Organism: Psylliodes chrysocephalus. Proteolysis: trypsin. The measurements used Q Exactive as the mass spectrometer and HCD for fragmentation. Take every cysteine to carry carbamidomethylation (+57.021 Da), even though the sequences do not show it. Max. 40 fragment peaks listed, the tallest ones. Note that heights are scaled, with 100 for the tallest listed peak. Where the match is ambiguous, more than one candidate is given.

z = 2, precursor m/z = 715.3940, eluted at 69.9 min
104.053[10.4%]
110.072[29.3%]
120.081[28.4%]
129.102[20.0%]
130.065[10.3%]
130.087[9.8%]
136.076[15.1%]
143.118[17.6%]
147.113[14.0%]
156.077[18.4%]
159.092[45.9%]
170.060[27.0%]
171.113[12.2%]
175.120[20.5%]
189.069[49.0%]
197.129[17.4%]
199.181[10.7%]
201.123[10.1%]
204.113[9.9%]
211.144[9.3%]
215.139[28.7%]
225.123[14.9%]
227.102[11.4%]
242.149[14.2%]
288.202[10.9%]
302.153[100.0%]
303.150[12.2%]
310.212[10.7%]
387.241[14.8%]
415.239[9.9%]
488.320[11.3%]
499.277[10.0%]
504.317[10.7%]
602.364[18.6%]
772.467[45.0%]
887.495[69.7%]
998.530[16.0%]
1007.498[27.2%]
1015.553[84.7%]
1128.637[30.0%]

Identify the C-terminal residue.
R, that is, arginine.

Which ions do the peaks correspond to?
  302.153 b3
  1015.553 y9
  887.495 y8
  189.069 b2
  772.467 y7
  1128.637 y10
  175.120 y1
  602.364 y5
  143.118 internal GL-CO
  998.530 y9-NH3
  387.241 a4
  242.149 internal LQ
  171.113 internal GL
  488.320 y4
  288.202 y2
  104.053 immonium M
  201.123 internal SL
  499.277 y9-H2O++
  415.239 b4

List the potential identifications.
MGLLQDGLNSLIR
Conf.: 0.99
Other contenders: none found

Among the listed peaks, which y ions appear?
y1, y2, y4, y5, y7, y8, y9 and y10.

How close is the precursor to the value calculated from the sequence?
Taking 715.3952 as the calculated m/z, the error equals -1.7 ppm.

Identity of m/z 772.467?
The ion y7 accounts for m/z 772.467: the last 7 residues (GLNSLIR), charge 1+.

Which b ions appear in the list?
b2, b3 and b4.